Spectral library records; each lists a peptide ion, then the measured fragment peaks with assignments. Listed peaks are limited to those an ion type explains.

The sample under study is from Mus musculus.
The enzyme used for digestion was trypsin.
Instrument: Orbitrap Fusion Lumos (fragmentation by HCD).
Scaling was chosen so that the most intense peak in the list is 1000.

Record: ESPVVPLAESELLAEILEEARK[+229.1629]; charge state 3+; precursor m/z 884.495
<peaks>
[169.134, 964] "internal PV-CO"
[183.149, 484] "internal PL-CO"
[197.129, 888] "internal PV"
[199.071, 165] "b(2)-H2O"
[211.144, 377] "internal PL"
[217.082, 121] "b(2)"
[230.170, 180] "whole tag"
[282.181, 347] "internal PLA"
[284.161, 128] "internal SPV"
[296.124, 679] "b(3)-H2O"
[296.197, 273] "internal PVV"
[314.135, 119] "b(3)"
[376.276, 212] "y(1)"
[383.229, 124] "internal SPVV"
[385.208, 243] "a(4)"
[395.193, 298] "b(4)-H2O"
[411.224, 368] "internal PLAE"
[413.204, 358] "b(4)"
[498.256, 109] "internal PLAES"
[512.272, 123] "b(5)"
[603.414, 267] "y(3)"
[627.299, 280] "internal PLAESE"
[644.378, 134] "y(9)²⁺"
[700.920, 181] "y(10)²⁺"
[732.457, 203] "y(4)"
[757.462, 189] "y(11)²⁺"
[757.963, 212] "y(11)²⁺ isotope"
[821.982, 112] "y(12)²⁺"
[822.484, 168] "y(12)²⁺ isotope"
[861.499, 189] "y(5)"
[865.499, 279] "y(13)²⁺"
[866.000, 491] "y(13)²⁺ isotope"
[930.020, 222] "y(14)²⁺"
[930.521, 403] "y(14)²⁺ isotope"
[965.538, 366] "y(15)²⁺"
[974.583, 380] "y(6)"
[1022.080, 142] "y(16)²⁺"
[1062.103, 292] "y(17)-NH3²⁺"
[1070.607, 1000] "y(17)²⁺"
[1087.667, 400] "y(7)"
[1199.688, 115] "y(8)-NH3"
[1216.709, 474] "y(8)"
[1270.722, 139] "y(9)-NH3"
[1287.747, 978] "y(9)"
[1400.830, 604] "y(10)"
[1513.914, 267] "y(11)"
[1514.918, 345] "y(11) isotope"
[1642.958, 124] "y(12)"
[1643.960, 173] "y(12) isotope"
[1729.989, 188] "y(13)"
[1730.992, 282] "y(13) isotope"
</peaks>
Chance of being right: 99%

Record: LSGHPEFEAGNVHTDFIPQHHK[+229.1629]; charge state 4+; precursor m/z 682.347
<peaks>
[120.081, 157] "imm(F)"
[167.092, 267] "internal GH-CO"
[195.087, 92] "internal GH"
[199.107, 159] "internal PE-CO"
[226.118, 93] "internal PQ"
[227.102, 244] "internal PE"
[230.170, 275] "whole tag"
[239.113, 92] "internal HT"
[257.171, 276] "y(2)²⁺"
[282.120, 84] "internal SGH"
[325.700, 253] "y(3)²⁺"
[354.141, 76] "internal HTD"
[363.177, 100] "internal PQH"
[364.150, 87] "internal TDF"
[367.209, 473] "a(4)"
[374.171, 127] "internal PEF"
[376.275, 794] "y(1)"
[395.203, 281] "b(4)"
[438.256, 482] "y(5)²⁺"
[503.214, 85] "internal PEFE"
[513.334, 1000] "y(2)"
[650.393, 363] "y(3)"
[676.369, 119] "y(9)²⁺"
[744.899, 161] "y(10)²⁺"
[778.452, 73] "y(4)"
[796.360, 177] "b(15)²⁺"
[869.893, 133] "b(16)²⁺"
[875.504, 995] "y(5)"
[879.965, 76] "y(13)²⁺"
[897.409, 115] "b(8)"
[915.483, 73] "y(14)²⁺"
[1025.467, 94] "b(10)"
[1053.538, 77] "y(16)²⁺"
[1139.510, 266] "b(11)"
[1238.578, 163] "b(12)"
[1250.682, 79] "y(8)"
</peaks>
Chance of being right: 99%